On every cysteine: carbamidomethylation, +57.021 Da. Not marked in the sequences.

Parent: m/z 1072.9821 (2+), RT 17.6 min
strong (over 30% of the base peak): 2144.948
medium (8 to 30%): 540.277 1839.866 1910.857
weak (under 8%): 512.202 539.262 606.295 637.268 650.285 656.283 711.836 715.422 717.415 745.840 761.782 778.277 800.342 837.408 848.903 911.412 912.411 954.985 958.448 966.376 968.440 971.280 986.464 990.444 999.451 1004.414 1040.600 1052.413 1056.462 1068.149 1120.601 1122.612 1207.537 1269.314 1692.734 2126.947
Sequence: KAEGT[Dehydrated]APEAPAAESESTTEASE
Match confidence: 15%
Alternatives: KAE[Dehydrated]GTAPEAPAAESESTTEASE 10%; KAEGTAPE[Dehydrated]APAAESESTTEASE 5%
The site of the modification is ambiguous.
Peak identities, assuming the first: 637.268 y6, 540.277 b6, 837.408 b9, 1910.857 b20, 999.451 b21++, 745.840 b16-H2O++, 911.412 b19-H2O++, 990.444 b21-H2O++, 2144.948 precursor

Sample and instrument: The sample material stems from Flavobacterium johnsoniae. Peptides were produced with trypsin as the protease. Instrument | timsTOF Pro.